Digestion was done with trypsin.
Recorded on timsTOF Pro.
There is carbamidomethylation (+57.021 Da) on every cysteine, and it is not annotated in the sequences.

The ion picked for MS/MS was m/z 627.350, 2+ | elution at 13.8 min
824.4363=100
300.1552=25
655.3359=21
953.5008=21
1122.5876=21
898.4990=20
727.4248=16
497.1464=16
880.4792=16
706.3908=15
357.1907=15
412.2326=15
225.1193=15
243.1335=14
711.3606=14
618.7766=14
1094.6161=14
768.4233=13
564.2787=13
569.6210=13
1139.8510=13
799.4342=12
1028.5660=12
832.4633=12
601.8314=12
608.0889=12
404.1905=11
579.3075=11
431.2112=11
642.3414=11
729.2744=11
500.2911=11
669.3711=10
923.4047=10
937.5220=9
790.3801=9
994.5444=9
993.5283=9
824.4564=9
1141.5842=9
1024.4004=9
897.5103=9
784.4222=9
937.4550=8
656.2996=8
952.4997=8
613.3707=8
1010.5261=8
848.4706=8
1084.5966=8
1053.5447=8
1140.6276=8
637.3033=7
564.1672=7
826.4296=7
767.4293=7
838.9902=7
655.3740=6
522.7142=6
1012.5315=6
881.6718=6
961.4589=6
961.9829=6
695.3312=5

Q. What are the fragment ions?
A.
- 243.1335: y2-NH3
- 300.1552: y3-NH3
- 357.1907: b3
- 642.3414: y6
- 824.4363: b7
- 880.4792: y8-NH3
- 897.5103: y8
- 937.5220: b8
- 994.5444: b9

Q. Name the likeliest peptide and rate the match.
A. LGWVRPDLGQL (prob. 0.99)

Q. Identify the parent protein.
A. NADH dehydrogenase [ubiquinone] 1 alpha subcomplex subunit 8 (Ndufa8, Q9DCJ5), residues 115 to 125.